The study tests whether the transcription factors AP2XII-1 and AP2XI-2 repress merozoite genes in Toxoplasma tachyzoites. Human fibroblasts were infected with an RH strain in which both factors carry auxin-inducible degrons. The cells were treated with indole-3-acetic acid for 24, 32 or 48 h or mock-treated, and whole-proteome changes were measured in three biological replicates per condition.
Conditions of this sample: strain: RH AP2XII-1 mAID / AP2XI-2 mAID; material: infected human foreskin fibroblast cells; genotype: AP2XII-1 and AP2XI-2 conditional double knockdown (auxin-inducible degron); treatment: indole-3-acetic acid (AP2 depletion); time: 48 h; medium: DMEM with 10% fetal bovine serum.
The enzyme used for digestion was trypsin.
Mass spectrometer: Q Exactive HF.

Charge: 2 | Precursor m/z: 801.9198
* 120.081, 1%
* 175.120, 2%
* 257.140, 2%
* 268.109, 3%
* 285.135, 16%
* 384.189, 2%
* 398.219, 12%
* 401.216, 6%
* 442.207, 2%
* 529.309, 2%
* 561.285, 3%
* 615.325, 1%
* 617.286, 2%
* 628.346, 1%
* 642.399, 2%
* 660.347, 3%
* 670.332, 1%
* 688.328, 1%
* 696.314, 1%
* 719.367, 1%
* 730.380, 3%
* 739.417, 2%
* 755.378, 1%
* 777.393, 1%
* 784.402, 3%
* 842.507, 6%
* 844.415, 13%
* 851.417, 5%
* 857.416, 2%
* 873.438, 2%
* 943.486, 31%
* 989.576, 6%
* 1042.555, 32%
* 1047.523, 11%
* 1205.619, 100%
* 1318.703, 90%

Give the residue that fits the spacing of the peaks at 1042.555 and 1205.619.
The gap amounts to 163.064; the matching residue is tyrosine (Y) at residue mass 163.063.

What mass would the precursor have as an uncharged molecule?
(m/z − 1.00728) × 2 = 1601.825 Da.

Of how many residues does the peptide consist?
Residue count: 13.

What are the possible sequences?
#1 FHIYVVNLSEPER | 99%

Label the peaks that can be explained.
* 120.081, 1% imm F
* 175.120, 2% y1
* 257.140, 2% a2
* 268.109, 3% n/a
* 285.135, 16% b2
* 384.189, 2% y3-NH3
* 398.219, 12% b3
* 401.216, 6% y3
* 442.207, 2% n/a
* 529.309, 2% n/a
* 561.285, 3% b4
* 615.325, 1% n/a
* 617.286, 2% y5
* 628.346, 1% n/a
* 642.399, 2% n/a
* 660.347, 3% b5
* 670.332, 1% n/a
* 688.328, 1% n/a
* 696.314, 1% n/a
* 719.367, 1% n/a
* 730.380, 3% y6
* 739.417, 2% n/a
* 755.378, 1% n/a
* 777.393, 1% n/a
* 784.402, 3% n/a
* 842.507, 6% n/a
* 844.415, 13% y7
* 851.417, 5% n/a
* 857.416, 2% n/a
* 873.438, 2% n/a
* 943.486, 31% y8
* 989.576, 6% n/a
* 1042.555, 32% y9
* 1047.523, 11% n/a
* 1205.619, 100% y10
* 1318.703, 90% y11

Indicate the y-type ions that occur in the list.
y1, y3, y5, y6, y7, y8, y9, y10 and y11.

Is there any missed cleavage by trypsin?
Missed sites: 0.

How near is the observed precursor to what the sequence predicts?
With a calculated m/z of 801.9174, the error comes to +3.0 ppm.

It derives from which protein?
Ubiquitin carboxyl-terminal hydrolase family 2 protein (BN1205_083190, V4ZIR0, Toxoplasma gondii), residues 367 to 379.